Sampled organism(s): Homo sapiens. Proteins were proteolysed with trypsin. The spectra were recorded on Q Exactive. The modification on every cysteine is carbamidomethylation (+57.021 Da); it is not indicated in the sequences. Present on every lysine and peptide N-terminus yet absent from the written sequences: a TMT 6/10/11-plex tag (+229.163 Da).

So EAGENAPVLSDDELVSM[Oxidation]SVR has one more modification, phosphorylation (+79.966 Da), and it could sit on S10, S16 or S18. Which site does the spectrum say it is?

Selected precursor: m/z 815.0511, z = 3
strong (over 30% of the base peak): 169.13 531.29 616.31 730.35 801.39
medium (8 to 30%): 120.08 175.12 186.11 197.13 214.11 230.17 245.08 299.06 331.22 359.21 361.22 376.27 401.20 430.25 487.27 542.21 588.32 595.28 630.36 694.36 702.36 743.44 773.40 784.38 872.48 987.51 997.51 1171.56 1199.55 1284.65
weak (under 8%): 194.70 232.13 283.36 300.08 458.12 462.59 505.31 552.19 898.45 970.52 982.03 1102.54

Evidence: y5 at 595.28 and y6 at 694.36. Fits S10. Does not fit S16. A fit to y3 at 361.22, y5 at 595.28 and y6 at 694.36 is obtained with S10 and not with S18. The position is S10, as in EAGENAPVLS[Phospho]DDELVSM[Oxidation]SVR.

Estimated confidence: 99%
Explained peaks:
730.35 b5
801.39 b6
616.31 b4
531.29 y5-CH4SO
169.13 internal PV-CO
230.17 intact tag
487.27 b3
872.48 y8-CH4SO
773.40 a6
702.36 a5
595.28 y5
997.51 b8
359.21 b1
630.36 y6-CH4SO
175.12 y1
197.13 internal PV
987.51 y9-CH4SO
430.25 b2
245.08 internal DE
588.32 a4
743.44 y7-CH4SO
694.36 y6
361.22 y3
331.22 a1
1102.54 y10-CH4SO
898.45 b7